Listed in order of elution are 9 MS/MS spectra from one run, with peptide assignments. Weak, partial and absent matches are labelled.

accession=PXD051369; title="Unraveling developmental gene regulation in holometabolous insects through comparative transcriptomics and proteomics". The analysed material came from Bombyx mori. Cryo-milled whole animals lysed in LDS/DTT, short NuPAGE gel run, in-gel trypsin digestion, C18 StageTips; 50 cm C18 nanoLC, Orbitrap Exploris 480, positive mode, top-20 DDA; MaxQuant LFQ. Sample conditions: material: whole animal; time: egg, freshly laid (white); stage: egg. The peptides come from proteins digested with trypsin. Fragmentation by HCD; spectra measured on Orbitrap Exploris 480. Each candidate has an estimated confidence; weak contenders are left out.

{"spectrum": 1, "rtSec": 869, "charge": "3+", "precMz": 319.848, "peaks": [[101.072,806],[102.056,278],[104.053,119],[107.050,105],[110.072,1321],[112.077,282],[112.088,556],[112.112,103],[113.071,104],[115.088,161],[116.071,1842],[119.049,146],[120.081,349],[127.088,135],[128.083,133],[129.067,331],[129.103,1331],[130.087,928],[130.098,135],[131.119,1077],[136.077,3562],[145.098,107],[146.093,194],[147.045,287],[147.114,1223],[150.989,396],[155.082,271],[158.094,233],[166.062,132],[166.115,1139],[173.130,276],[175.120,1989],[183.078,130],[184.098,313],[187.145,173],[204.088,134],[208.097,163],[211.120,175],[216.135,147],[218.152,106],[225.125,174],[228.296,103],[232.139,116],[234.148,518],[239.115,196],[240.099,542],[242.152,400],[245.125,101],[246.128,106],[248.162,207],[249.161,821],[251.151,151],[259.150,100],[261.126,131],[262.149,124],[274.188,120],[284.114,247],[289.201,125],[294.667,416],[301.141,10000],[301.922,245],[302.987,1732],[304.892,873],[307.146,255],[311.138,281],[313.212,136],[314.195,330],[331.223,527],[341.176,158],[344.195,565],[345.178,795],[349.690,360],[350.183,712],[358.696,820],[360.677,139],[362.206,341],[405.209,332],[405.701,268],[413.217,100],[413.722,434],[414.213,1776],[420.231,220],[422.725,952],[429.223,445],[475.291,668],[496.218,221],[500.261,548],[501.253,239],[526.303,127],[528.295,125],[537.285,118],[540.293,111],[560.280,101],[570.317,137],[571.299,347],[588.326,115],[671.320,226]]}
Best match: LQQAADRR
Conf.: 0.99
Also possible: -
Peak labels: 175.120 y1, 331.223 y2, 166.115 y2(2+), 259.150 y4(2+), 588.326 y5, 294.667 y5(2+), 358.696 y6(2+), 422.725 y7(2+), 242.152 b2, 158.094 y1-NH3, 313.212 y2-H2O, 314.195 y2-NH3, 429.223 y3-NH3, 500.261 y4-NH3, 570.317 y5-H2O, 571.299 y5-NH3, 349.690 y6-H2O(2+), 350.183 y6-NH3(2+), 413.722 y7-H2O(2+), 414.213 y7-NH3(2+), 225.125 b2-NH3, 101.072 Imm-Q, 112.088 Imm-R-NH3

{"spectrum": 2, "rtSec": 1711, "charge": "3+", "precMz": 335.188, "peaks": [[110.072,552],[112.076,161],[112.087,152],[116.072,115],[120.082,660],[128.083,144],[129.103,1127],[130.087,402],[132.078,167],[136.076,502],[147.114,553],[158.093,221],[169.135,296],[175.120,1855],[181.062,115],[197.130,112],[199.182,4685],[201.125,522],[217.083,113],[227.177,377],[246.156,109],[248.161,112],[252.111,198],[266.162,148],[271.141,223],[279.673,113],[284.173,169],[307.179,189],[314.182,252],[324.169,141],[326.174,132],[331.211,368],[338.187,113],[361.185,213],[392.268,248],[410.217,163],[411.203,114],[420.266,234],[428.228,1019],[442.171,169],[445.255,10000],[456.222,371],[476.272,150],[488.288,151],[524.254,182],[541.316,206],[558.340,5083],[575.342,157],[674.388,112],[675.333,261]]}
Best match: LTDEEIKR
Conf.: 0.55
Also possible: another sequence or form [0.45]
Peak labels: 175.120 y1, 674.388 y5, 158.093 y1-NH3, 197.130 b2-H2O, 112.087 Imm-R-NH3

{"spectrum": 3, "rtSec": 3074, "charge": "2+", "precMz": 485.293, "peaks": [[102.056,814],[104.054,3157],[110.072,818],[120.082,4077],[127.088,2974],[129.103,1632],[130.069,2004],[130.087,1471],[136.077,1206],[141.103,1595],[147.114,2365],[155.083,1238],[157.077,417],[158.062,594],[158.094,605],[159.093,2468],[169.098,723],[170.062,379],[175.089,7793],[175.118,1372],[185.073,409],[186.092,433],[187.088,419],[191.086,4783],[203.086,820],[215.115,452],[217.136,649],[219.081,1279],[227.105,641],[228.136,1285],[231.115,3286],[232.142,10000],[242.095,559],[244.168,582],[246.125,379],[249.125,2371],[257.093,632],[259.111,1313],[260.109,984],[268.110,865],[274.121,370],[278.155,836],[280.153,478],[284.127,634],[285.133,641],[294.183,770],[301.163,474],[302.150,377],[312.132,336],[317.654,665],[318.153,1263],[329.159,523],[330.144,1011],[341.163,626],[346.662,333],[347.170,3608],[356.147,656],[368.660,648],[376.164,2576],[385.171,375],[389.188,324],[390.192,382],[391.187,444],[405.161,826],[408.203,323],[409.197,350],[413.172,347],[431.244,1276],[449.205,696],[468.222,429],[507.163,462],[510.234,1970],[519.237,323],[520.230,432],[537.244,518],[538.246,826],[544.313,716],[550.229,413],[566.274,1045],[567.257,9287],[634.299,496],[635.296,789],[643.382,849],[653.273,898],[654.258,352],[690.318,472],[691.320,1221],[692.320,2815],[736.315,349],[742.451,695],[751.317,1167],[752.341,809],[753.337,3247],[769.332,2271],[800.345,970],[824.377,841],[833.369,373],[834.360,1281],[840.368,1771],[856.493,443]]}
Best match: INVVVNSPK
Conf.: 0.90
Also possible: -
Peak labels: 147.114 y1, 244.168 y2, 544.313 y5, 643.382 y6, 742.451 y7, 856.493 y8, 228.136 b2, 129.103 y1-H2O, 130.087 y1-NH3

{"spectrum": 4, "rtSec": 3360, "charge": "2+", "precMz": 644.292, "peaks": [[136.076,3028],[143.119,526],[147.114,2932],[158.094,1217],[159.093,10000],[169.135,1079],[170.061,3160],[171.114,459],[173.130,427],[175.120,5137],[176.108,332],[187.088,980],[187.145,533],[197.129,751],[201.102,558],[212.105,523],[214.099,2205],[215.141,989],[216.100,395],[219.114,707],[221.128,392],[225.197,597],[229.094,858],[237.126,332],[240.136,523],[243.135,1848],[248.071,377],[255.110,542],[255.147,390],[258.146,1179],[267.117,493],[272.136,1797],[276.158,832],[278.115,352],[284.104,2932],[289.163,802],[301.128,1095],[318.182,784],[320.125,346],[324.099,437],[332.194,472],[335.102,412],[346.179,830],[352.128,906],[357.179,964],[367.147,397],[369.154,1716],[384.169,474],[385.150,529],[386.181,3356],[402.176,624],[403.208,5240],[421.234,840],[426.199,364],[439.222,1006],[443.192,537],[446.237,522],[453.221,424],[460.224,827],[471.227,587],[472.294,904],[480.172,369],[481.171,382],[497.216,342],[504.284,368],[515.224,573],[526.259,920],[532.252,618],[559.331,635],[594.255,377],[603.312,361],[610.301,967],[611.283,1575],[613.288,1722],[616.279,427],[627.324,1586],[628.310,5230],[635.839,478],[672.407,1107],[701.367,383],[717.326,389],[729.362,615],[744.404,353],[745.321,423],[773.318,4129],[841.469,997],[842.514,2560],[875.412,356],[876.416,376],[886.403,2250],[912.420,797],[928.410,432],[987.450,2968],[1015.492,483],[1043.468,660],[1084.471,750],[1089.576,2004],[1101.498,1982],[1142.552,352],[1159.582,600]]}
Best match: WNTLC(cam)SSYEK
Conf.: 0.99
Also possible: -
Peak labels: 147.114 y1, 276.158 y2, 439.222 y3, 526.259 y4, 613.288 y5, 773.318 y6, 886.403 y7, 987.450 y8, 1101.498 y9, 301.128 b2, 402.176 b3, 258.146 y2-H2O, 1084.471 y9-NH3, 284.104 b2-NH3, 384.169 b3-H2O, 385.150 b3-NH3, 335.102 int. C(cam)SS, 136.076 Imm-Y, 159.093 Imm-W

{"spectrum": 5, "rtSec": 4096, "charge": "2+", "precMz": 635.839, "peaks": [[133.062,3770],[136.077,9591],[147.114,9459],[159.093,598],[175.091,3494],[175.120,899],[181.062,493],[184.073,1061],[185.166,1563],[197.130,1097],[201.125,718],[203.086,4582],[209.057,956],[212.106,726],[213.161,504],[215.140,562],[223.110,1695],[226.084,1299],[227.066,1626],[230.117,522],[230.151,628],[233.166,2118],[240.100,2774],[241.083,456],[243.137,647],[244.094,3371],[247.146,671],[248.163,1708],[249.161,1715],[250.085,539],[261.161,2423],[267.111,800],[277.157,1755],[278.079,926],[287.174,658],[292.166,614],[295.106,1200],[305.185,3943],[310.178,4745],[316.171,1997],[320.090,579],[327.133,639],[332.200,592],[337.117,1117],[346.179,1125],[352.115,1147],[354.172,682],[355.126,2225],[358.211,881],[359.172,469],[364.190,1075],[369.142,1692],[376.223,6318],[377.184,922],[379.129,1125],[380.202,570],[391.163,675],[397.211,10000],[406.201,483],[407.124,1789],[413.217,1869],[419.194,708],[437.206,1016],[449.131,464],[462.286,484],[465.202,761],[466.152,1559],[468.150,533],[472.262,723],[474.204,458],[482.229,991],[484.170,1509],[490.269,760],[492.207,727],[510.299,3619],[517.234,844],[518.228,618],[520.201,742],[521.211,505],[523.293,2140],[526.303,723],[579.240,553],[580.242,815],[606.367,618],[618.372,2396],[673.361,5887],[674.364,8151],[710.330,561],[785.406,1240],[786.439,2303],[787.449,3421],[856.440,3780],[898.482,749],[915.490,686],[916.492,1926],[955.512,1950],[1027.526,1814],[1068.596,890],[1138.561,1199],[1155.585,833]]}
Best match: AMLVAMQLHEK
Conf.: 0.99
Also possible: -
Peak labels: 147.114 y1, 413.217 y3, 526.303 y4, 785.406 y6, 856.440 y7, 955.512 y8, 1068.596 y9, 203.086 b2, 316.171 b3, 175.091 a2

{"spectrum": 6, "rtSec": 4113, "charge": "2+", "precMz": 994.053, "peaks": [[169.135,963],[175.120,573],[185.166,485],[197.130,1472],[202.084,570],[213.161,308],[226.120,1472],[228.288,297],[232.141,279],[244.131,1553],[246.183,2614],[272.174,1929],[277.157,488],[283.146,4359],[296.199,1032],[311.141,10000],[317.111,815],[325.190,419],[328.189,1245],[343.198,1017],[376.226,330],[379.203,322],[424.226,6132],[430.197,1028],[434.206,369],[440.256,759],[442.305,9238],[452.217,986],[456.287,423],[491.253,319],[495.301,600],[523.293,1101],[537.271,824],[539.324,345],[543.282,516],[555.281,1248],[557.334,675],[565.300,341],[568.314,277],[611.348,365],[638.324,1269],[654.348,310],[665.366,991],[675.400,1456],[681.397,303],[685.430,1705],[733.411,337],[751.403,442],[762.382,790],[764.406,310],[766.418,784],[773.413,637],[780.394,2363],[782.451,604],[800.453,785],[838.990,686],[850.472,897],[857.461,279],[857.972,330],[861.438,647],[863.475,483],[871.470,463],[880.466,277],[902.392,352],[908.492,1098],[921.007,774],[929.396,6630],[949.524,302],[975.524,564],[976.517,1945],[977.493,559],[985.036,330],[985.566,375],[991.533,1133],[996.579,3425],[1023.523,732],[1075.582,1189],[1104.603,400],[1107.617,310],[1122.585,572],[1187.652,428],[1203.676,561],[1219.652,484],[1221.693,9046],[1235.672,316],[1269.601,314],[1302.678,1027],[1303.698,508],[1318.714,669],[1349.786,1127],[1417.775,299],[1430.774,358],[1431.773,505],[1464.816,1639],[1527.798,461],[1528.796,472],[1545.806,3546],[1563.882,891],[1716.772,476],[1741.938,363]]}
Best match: FYIVDKPQPVDKDPVVK
Conf.: 0.99
Also possible: -
Peak labels: 246.183 y2, 442.305 y4, 557.334 y5, 685.430 y6, 800.453 y7, 996.579 y9, 1221.693 y11, 611.348 y11(2+), 1349.786 y12, 675.400 y12(2+), 1464.816 y13, 1563.882 y14, 782.451 y14(2+), 838.990 y15(2+), 311.141 b2, 424.226 b3, 523.293 b4, 638.324 b5, 766.418 b6, 863.475 b7, 991.533 b8, 1187.652 b10, 1302.678 b11, 1430.774 b12, 1545.806 b13, 773.413 b13(2+), 1741.938 b15, 871.470 b15(2+), 921.007 b16(2+), 539.324 y5-H2O, 1107.617 y10-NH3, 1203.676 y11-H2O, 1527.798 b13-H2O, 1528.796 b13-NH3, 764.406 b13-H2O(2+), 283.146 a2, 495.301 a4, 169.135 int. PV-CO, 185.166 int. IV-CO, 197.130 int. PV, 213.161 int. IV, 226.120 int. PQ, 244.131 int. DK, 277.157 int. YI, 296.199 int. PVV, 325.190 int. QPV, 328.189 int. IVD, 343.198 int. VDK, 376.226 int. YIV, 440.256 int. VDKP, 456.287 int. IVDK, 491.253 int. YIVD, 537.271 int. PQPVD, 555.281 int. PVDKD, 665.366 int. PQPVDK, 1431.773 b12+i

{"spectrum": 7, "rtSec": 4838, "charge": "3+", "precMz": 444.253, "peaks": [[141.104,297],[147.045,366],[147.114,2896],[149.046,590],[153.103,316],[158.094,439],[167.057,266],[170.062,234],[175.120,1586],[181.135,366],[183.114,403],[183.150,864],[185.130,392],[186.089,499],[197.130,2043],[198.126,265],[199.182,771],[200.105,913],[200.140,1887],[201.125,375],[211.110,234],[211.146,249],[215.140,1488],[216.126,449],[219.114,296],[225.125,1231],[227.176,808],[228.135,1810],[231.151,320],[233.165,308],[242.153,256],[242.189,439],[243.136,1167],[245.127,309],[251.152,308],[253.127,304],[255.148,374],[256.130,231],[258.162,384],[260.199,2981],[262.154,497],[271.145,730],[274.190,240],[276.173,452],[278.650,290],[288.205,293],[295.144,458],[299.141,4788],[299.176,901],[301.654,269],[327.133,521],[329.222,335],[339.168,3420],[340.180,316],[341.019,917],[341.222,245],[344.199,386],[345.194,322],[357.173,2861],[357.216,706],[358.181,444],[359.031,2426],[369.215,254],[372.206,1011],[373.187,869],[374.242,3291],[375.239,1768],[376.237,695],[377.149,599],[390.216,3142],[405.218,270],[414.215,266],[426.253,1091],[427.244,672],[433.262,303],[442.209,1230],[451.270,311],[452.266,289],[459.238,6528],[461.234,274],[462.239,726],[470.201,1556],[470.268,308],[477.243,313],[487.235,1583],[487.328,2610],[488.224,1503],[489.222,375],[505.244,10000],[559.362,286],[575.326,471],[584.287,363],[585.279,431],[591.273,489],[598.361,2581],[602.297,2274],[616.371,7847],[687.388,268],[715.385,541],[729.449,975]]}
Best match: KFNDPIEINLK
Conf.: 0.99
Also possible: -
Peak labels: 147.114 y1, 260.199 y2, 374.242 y3, 487.328 y4, 616.371 y5, 729.449 y6, 276.173 b2, 390.216 b3, 505.244 b4, 253.127 b4(2+), 602.297 b5, 301.654 b5(2+), 715.385 b6, 242.189 y2-H2O, 357.216 y3-NH3, 598.361 y5-H2O, 258.162 b2-H2O, 372.206 b3-H2O, 373.187 b3-NH3, 487.235 b4-H2O, 584.287 b5-H2O, 687.388 a6, 183.150 int. PI-CO, 200.140 int. IN-CO, 211.146 int. PI, 215.140 int. IE-CO, 225.125 int. IE-H2O, 228.135 int. IN, 243.136 int. IE, 327.133 int. NDP, 341.222 int. INL, 377.149 int. FND, 470.268 int. IEIN

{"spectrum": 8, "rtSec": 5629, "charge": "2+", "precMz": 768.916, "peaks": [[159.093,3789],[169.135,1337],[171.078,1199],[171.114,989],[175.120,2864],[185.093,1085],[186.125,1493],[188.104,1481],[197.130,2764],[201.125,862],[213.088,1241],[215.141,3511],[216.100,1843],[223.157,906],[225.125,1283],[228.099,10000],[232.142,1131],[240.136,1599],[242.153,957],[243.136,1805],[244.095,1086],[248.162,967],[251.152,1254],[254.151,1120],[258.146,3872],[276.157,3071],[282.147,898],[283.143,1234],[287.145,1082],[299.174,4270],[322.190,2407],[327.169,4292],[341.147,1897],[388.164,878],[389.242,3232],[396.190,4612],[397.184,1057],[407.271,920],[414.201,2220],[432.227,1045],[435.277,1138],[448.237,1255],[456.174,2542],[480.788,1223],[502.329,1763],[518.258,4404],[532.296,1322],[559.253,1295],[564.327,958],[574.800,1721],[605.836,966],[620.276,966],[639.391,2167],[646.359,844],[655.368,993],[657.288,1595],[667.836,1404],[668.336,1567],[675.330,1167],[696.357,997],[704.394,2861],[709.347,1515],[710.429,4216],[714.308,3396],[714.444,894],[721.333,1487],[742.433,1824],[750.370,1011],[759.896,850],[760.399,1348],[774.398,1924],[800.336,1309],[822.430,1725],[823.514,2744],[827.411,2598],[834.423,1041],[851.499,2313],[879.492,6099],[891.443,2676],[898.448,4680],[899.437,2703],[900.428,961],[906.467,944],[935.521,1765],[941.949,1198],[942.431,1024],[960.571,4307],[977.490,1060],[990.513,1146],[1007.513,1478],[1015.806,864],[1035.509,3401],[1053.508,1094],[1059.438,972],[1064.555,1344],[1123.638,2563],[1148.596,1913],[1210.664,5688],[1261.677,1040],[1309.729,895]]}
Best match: (ac)-ANVSYHIAHLLEK
Conf.: 0.99
Also possible: -
Peak labels: 276.157 y2, 389.242 y3, 502.329 y4, 639.391 y5, 710.429 y6, 823.514 y7, 960.571 y8, 480.788 y8(2+), 1123.638 y9, 1210.664 y10, 605.836 y10(2+), 1309.729 y11, 655.368 y11(2+), 228.099 b2, 327.169 b3, 414.201 b4, 827.411 b7, 898.448 b8, 1035.509 b9, 518.258 b9(2+), 1148.596 b10, 574.800 b10(2+), 1261.677 b11, 258.146 y2-H2O, 646.359 y11-H2O(2+), 396.190 b4-H2O, 559.253 b5-H2O, 299.174 a3, 1007.513 a9, 760.399 parent-NH3(2+), 215.141 int. LE-CO, 223.157 int. HI-CO, 225.125 int. LE-H2O, 243.136 int. LE, 251.152 int. HI, 322.190 int. HIA, 388.164 int. SYH, 435.277 int. IAHL

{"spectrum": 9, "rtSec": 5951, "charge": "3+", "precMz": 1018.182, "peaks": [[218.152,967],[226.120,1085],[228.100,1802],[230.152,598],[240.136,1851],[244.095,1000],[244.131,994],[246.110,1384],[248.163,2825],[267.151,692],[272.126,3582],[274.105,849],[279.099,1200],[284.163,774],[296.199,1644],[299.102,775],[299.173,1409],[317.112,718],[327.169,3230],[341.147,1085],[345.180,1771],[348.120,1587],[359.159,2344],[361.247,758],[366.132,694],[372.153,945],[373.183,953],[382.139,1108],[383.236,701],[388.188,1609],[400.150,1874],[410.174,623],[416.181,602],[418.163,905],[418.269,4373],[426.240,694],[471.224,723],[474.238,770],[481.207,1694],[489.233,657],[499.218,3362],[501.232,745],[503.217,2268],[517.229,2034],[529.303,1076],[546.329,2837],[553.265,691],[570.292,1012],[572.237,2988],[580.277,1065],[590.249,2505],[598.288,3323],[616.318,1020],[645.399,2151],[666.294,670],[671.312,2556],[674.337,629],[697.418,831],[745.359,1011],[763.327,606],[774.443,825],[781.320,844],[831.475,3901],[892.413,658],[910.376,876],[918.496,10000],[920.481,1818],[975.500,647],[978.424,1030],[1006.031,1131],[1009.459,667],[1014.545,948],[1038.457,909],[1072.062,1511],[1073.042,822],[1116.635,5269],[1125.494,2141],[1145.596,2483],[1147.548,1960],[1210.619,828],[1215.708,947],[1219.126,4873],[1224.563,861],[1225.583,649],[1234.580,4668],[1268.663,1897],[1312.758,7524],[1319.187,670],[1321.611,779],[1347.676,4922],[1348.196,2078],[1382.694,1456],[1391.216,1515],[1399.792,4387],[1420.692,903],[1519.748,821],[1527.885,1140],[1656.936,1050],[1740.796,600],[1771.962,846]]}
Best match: GDVSGTVFFDQQDEKSPVVVSGEVQGLTK
Conf.: 0.99
Also possible: -
Peak labels: 248.163 y2, 361.247 y3, 418.269 y4, 546.329 y5, 645.399 y6, 774.443 y7, 918.496 y9, 1116.635 y11, 1215.708 y12, 1312.758 y13, 1399.792 y14, 1527.885 y15, 1656.936 y16, 1771.962 y17, 1014.545 y19(2+), 1072.062 y20(2+), 1145.596 y21(2+), 1219.126 y22(2+), 1268.663 y23(2+), 1319.187 y24(2+), 1391.216 y26(2+), 272.126 b3, 359.159 b4, 416.181 b5, 517.229 b6, 1740.796 b16, 230.152 y2-H2O, 529.303 y5-NH3, 1006.031 y19-NH3(2+), 1210.619 y22-NH3(2+), 1382.694 y26-NH3(2+), 341.147 b4-H2O, 499.218 b6-H2O, 598.288 b7-H2O, 745.359 b8-H2O, 244.131 a3, 388.188 a5, 489.233 a6, 228.100 int. SGT-H2O, 244.095 int. DQ, 246.110 int. SGT, 274.105 int. SGE, 284.163 int. SPV, 296.199 int. PVV, 299.173 int. QGL, 327.169 int. EKS-H2O, 345.180 int. EKS, 372.153 int. DQQ, 410.174 int. FFD, 501.232 int. QDEK